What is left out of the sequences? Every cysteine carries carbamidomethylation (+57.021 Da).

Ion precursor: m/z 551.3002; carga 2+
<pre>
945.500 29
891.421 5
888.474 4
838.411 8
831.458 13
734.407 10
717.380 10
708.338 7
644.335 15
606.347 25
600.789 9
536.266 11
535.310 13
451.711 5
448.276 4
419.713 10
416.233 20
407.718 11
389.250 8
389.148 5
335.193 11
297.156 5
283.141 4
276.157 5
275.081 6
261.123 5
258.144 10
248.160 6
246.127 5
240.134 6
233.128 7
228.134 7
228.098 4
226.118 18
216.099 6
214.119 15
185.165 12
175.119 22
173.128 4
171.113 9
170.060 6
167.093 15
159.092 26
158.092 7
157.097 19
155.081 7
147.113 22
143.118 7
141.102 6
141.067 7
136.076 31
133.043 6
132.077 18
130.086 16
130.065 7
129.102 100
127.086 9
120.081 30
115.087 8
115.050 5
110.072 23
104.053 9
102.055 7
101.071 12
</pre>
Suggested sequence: [Carbamyl]-LGGPQASLSTK (firm)
PTMs: carbamylation on the N-terminus
Mass error: +3.0 ppm
Bond coverage: 10 of 10
Residues whose order the peaks leave open: none
Peak labels: 129.102 [a1]; 945.500 [y10]; 606.347 [y6]; 147.113 [y1]; 416.233 [y8(2+)]; 157.097 [b1]; 226.118 [int PQ]; 130.086 [y1-NH3]; 214.119 [b2]; 535.310 [y5]; 831.458 [y8]; 101.071 [imm. Q]; 335.193 [y3]; 407.718 [y8-NH3(2+)]; 734.407 [y7]; 717.380 [y7-NH3]; 127.086 [int GP-CO]; 155.081 [int GP]; 248.160 [y2]; 297.156 [int PQA]; 115.050 [int GG]; 283.141 [int GPQ]; 448.276 [y4]; 888.474 [y9]

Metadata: The sample derives from Homo sapiens. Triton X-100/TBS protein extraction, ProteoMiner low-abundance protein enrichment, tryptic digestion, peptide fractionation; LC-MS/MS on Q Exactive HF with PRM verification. Sample conditions: material: liver tissue; method: LC-MS/MS, Q Exactive HF. The protease used was trypsin. The peptide ions were fragmented by HCD.